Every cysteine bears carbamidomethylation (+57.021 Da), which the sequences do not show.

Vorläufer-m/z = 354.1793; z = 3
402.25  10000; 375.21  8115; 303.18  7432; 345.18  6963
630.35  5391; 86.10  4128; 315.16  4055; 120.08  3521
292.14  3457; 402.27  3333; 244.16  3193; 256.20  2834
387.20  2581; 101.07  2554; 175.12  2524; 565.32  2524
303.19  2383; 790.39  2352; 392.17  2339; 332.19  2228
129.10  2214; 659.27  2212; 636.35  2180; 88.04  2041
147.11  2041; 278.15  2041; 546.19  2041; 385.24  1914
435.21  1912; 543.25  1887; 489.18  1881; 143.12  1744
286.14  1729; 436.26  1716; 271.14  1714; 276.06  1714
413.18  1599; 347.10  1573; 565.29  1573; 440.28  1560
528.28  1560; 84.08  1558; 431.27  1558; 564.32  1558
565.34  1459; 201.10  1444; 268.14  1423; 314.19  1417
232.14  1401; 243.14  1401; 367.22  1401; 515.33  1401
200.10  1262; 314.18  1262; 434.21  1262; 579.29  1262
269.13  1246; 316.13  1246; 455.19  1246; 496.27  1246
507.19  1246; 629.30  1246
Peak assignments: 86.10 imm L/I, 101.07 a2, 175.12 y1, 200.10 b3, 243.14 a4, 271.14 b4, 286.14 y2-17, 303.18 y2, 347.10 internal-ACD, 402.25 y3, 515.33 y4, 546.19 b6, 630.35 y5, 659.27 b7, 790.39 y6
Putative peptide: GAAACDLVQR
Match probability: 0.99
Modified residues: only the fixed ones
Formula: C42H73N15O15S
Error: +2.8 ppm
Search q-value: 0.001
Protein match: Aldehyde dehydrogenase family 16 member A1 (ALDH16A1, Q8IZ83)
Protein's organism: Homo sapiens

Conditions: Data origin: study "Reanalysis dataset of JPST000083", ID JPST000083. Taxonomy: Homo sapiens. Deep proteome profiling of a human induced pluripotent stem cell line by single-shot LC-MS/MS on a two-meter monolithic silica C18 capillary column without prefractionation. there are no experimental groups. The sample: strain: 414C2 induced pluripotent stem cell line; material: cells. Digestion enzyme: trypsin. Analysis was carried out on TripleTOF 5600.